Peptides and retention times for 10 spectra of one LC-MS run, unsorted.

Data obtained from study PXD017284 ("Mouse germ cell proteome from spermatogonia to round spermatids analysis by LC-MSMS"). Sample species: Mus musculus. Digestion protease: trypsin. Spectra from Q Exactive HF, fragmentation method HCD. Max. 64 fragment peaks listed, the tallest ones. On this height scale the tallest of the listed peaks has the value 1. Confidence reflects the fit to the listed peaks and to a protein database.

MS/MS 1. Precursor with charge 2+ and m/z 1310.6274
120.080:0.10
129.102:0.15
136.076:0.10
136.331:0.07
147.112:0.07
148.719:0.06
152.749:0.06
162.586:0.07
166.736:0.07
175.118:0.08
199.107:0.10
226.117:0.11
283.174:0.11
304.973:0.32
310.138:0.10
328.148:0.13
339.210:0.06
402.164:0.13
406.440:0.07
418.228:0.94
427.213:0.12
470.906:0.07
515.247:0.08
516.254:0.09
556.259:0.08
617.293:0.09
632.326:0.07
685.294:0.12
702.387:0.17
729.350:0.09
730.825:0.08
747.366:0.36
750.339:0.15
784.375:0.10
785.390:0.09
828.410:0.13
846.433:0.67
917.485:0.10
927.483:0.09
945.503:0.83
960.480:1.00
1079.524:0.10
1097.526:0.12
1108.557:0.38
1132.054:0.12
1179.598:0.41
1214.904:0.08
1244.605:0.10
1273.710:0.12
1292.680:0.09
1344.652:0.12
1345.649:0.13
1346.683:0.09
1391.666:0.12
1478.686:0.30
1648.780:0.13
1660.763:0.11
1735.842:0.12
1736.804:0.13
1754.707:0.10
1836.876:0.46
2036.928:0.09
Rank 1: LEDPTEVTSGLSFFHPIC(+57.02)ATPSSK
Certainty: confident
Next best: n/a
Assigned peaks: 120.080: Imm-F; 129.102: y1-H2O; 147.112: y1; 310.138: internal PTE-H2O; 328.148: internal PTE; 418.228: y4; 427.213: internal PTEV; 556.259: b5; 685.294: b6; 750.339: y7; 784.375: b7; 960.480: y9; 1079.524: y10-H2O; 1097.526: y10; 1132.054: y21++; 1244.605: y11; 1391.666: y12; 1478.686: y13; 1660.763: b15; 1735.842: y16; 1836.876: y17
Recorded at 77.9 min

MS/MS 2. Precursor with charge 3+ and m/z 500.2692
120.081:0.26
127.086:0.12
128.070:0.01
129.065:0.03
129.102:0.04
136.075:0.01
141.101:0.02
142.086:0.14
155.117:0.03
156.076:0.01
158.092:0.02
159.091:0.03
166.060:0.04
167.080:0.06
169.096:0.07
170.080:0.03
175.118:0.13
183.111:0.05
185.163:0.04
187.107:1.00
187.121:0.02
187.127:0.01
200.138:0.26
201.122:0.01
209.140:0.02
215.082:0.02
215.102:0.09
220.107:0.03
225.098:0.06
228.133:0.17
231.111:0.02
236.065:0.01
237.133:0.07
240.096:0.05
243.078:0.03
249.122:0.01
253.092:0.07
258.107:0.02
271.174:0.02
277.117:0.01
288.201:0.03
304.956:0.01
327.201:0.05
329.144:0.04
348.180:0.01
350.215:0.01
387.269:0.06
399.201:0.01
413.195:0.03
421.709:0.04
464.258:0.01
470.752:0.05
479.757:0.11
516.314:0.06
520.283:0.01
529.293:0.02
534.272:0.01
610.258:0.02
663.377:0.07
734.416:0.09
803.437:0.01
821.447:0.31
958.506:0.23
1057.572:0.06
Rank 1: DVNLVHSAFEVLR
Certainty: confident
Next best: n/a
Assigned peaks: 120.081: Imm-F; 158.092: y1-NH3; 175.118: y1; 187.107: a2; 200.138: internal NL-CO; 209.140: internal VH-CO; 215.102: b2; 225.098: internal HS; 228.133: internal NL; 237.133: internal VH; 249.122: internal FE-CO; 271.174: y2-NH3; 277.117: internal FE; 288.201: y2; 327.201: internal VNL; 329.144: b3; 350.215: internal LVH; 387.269: y3; 464.258: internal NLVH; 470.752: y8-H2O++; 479.757: y8++; 516.314: y4; 520.283: y9-H2O++; 529.293: y9++; 663.377: y5; 734.416: y6; 803.437: y7-H2O; 821.447: y7; 958.506: y8; 1057.572: y9
Recorded at 77.4 min

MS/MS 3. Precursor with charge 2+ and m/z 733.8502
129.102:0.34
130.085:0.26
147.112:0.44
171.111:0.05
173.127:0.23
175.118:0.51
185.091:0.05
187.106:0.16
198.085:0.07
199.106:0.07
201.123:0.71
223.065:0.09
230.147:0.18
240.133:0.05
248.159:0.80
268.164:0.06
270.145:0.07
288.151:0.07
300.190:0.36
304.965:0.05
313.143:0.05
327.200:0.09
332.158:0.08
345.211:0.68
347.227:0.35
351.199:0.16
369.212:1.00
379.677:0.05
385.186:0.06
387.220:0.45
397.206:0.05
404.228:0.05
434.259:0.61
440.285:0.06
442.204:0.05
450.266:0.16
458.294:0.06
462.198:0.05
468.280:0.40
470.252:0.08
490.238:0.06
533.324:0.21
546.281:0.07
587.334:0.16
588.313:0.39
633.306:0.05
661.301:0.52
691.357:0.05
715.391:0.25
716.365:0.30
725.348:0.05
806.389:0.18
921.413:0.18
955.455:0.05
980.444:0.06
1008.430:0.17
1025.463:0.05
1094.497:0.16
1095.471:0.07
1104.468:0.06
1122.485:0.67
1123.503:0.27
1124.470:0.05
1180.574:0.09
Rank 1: GGNRFEPYSNPTK
Certainty: confident
Next best: n/a
Assigned peaks: 129.102: y1-H2O; 130.085: y1-NH3; 147.112: y1; 230.147: y2-H2O; 248.159: y2; 327.200: y3-H2O; 345.211: y3; 379.677: b7++; 385.186: b4; 462.198: internal PYSN; 546.281: y5; 633.306: a6; 661.301: b6; 725.348: parent-NH3++; 806.389: y7; 921.413: b8; 980.444: a9; 1008.430: b9; 1094.497: a10; 1104.468: b10-H2O; 1122.485: b10
Recorded at 28.8 min

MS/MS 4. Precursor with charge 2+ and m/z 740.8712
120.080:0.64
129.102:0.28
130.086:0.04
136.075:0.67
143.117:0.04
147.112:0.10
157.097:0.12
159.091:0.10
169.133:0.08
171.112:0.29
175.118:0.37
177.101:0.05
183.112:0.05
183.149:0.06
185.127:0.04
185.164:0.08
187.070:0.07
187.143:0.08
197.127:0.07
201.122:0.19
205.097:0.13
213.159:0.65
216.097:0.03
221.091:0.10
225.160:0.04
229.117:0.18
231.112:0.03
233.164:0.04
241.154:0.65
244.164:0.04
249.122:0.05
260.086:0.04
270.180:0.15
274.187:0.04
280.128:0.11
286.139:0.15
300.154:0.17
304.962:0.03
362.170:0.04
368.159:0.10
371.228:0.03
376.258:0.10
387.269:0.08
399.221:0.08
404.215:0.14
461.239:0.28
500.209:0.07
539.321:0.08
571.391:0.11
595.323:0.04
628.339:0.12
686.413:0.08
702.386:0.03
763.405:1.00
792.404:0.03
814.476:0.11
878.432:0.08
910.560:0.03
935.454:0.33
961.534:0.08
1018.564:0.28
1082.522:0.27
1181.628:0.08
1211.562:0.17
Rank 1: LGVEFGDPASSVFR
Certainty: confident
Next best: n/a
Assigned peaks: 120.080: Imm-F; 143.117: a2; 171.112: b2; 175.118: y1; 270.180: b3; 286.139: internal GVE; 371.228: a4; 399.221: b4; 595.323: y5; 763.405: y7; 878.432: y8; 935.454: y9; 1082.522: y10; 1211.562: y11
Recorded at 74.7 min

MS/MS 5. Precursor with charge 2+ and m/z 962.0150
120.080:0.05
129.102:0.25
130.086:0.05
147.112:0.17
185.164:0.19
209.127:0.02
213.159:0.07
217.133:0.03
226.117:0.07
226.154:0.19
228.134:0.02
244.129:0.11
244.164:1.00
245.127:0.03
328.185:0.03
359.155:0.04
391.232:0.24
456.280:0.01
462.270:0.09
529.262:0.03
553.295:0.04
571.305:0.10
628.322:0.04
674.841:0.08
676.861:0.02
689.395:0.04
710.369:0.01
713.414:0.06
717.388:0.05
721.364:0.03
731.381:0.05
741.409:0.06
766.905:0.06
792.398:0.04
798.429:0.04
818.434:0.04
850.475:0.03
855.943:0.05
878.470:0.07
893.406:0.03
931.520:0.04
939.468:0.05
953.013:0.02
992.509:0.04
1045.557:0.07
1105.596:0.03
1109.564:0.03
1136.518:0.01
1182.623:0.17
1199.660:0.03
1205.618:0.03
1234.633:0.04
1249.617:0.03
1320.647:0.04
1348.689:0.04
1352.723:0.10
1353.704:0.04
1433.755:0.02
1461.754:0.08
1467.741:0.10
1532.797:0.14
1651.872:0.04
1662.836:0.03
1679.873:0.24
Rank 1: VIDKDGIHNLENIAFPK
Certainty: confident
Next best: n/a
Assigned peaks: 120.080: Imm-F; 129.102: y1-H2O; 130.086: y1-NH3; 147.112: y1; 185.164: a2; 213.159: b2; 217.133: internal FP-CO; 226.154: y2-H2O; 228.134: internal NL; 244.129: internal DK; 244.164: y2; 245.127: internal FP; 328.185: b3; 359.155: internal DKD; 391.232: y3; 456.280: b4; 462.270: y4; 553.295: b10++; 571.305: b5; 628.322: b6; 674.841: b12++; 676.861: y12++; 689.395: y6; 713.414: a7; 731.381: b13++; 741.409: b7; 766.905: b14++; 798.429: y14++; 818.434: y7; 850.475: a8; 855.943: y15++; 878.470: b8; 931.520: y8; 953.013: parent-H2O++; 992.509: b9; 1045.557: y9; 1105.596: b10; 1182.623: y10; 1234.633: b11; 1348.689: b12; 1352.723: y12; 1461.754: b13; 1467.741: y13; 1532.797: b14; 1651.872: a15; 1662.836: b15-NH3; 1679.873: b15
Recorded at 65.6 min

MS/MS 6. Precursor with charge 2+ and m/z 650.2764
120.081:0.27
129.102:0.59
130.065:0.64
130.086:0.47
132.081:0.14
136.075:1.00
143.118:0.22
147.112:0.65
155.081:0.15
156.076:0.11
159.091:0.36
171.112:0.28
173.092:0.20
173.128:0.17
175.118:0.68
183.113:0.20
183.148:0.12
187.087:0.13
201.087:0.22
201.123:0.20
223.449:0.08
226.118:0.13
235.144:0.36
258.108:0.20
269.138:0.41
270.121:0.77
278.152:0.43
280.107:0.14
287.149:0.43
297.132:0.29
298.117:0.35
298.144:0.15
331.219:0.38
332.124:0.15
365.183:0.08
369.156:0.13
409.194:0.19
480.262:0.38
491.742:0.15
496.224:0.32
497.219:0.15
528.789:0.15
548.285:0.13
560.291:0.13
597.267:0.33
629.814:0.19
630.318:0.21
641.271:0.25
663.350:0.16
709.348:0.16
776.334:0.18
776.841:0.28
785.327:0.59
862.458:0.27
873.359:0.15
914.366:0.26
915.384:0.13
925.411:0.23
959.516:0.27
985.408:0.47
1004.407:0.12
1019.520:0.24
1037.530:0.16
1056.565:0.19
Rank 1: QWAEGMTSMMK
Certainty: confident
Next best: n/a
Assigned peaks: 129.102: y1-H2O; 130.086: y1-NH3; 147.112: y1; 159.091: Imm-W; 258.108: internal AEG; 278.152: y2; 287.149: a2; 297.132: b2-H2O; 298.117: b2-NH3; 369.156: b3-NH3; 409.194: y3; 496.224: y4; 497.219: b4-H2O; 597.267: y5; 641.271: parent-H2O++; 785.327: y7; 873.359: b8-H2O; 914.366: y8; 985.408: y9; 1004.407: b9-H2O
Recorded at 57.5 min

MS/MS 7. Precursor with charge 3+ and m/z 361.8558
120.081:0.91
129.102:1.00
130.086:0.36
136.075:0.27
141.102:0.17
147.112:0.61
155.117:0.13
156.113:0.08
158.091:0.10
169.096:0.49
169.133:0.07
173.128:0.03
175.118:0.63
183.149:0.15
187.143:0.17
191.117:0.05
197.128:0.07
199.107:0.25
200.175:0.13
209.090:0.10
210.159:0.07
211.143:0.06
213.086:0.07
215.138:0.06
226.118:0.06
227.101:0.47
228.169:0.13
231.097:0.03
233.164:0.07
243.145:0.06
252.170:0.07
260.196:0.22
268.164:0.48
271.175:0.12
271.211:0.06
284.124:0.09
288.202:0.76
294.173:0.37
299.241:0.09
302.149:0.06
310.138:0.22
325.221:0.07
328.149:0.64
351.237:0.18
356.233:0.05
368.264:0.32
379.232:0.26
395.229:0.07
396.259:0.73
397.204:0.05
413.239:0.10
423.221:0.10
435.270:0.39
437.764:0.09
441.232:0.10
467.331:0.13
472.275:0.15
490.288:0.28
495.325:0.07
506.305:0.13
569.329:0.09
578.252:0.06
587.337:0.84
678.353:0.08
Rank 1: NKYGDAFIR
Certainty: confident
Next best: n/a
Assigned peaks: 120.081: Imm-F; 136.075: Imm-Y; 158.091: y1-NH3; 175.118: y1; 226.118: b2-NH3; 243.145: b2; 271.175: y2-NH3; 288.202: y2; 435.270: y3; 506.305: y4; 578.252: b5; 678.353: y6
Recorded at 33.6 min

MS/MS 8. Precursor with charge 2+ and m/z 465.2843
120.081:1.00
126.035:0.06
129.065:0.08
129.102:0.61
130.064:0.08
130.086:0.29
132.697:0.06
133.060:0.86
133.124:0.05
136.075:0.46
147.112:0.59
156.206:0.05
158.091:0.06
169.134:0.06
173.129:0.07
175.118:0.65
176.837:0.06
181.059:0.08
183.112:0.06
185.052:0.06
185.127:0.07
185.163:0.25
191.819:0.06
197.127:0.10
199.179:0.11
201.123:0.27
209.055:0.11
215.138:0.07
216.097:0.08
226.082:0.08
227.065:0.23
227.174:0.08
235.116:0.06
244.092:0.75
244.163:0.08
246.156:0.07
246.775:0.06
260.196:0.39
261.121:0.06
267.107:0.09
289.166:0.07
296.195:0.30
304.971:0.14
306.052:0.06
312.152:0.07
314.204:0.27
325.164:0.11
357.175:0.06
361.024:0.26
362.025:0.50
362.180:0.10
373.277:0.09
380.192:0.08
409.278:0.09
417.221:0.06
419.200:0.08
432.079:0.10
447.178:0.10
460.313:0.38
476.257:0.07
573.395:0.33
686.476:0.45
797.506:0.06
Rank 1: DQLLSLLK
Certainty: confident
Next best: n/a
Assigned peaks: 129.102: y1-H2O; 130.086: y1-NH3; 147.112: y1; 216.097: a2; 226.082: b2-H2O; 227.065: b2-NH3; 244.092: b2; 260.196: y2; 296.195: internal LLS-H2O; 314.204: internal LLS; 357.175: b3; 373.277: y3; 460.313: y4; 573.395: y5; 686.476: y6; 797.506: y7-NH3
Recorded at 73.2 min

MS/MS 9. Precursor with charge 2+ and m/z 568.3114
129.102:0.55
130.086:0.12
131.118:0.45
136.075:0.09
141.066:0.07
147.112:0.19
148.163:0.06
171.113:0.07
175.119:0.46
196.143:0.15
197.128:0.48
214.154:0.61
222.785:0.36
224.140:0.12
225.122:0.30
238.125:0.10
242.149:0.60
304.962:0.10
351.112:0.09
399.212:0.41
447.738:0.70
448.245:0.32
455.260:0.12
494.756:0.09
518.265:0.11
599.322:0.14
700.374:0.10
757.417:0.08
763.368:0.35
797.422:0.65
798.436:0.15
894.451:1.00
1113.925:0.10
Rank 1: QLPPTTVSHR
Certainty: confident
Next best: n/a
Assigned peaks: 175.119: y1; 214.154: a2; 224.140: b2-H2O; 225.122: b2-NH3; 242.149: b2; 399.212: y3; 447.738: y8++; 599.322: y5; 700.374: y6; 797.422: y7
Recorded at 19.3 min

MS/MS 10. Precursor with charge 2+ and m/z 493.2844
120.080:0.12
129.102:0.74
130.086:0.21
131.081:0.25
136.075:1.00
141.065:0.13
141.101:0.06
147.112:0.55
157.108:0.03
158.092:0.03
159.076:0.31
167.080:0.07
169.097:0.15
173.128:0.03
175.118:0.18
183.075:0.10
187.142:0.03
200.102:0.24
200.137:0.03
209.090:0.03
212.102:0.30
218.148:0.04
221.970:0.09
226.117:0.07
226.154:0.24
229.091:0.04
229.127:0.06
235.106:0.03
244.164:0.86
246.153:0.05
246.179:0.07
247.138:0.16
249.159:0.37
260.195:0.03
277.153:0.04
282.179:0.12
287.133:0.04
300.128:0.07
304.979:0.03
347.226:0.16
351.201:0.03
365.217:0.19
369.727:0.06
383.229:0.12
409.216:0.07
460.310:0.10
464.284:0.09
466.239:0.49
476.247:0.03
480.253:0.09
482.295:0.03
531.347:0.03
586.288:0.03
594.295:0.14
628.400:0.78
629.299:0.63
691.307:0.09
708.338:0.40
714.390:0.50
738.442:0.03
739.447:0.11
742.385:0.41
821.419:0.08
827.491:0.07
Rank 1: ASAQPALTVK
Certainty: confident
Next best: n/a
Assigned peaks: 129.102: y1-H2O; 130.086: y1-NH3; 131.081: a2; 141.065: b2-H2O; 147.112: y1; 159.076: b2; 212.102: b3-H2O; 246.179: y2; 282.179: internal PAL; 287.133: internal SAQ; 347.226: y3; 369.727: y7-H2O++; 383.229: internal PALT; 460.310: y4; 482.295: internal PALTV; 531.347: y5; 628.400: y6; 738.442: y7-H2O; 827.491: y8
Recorded at 26.7 min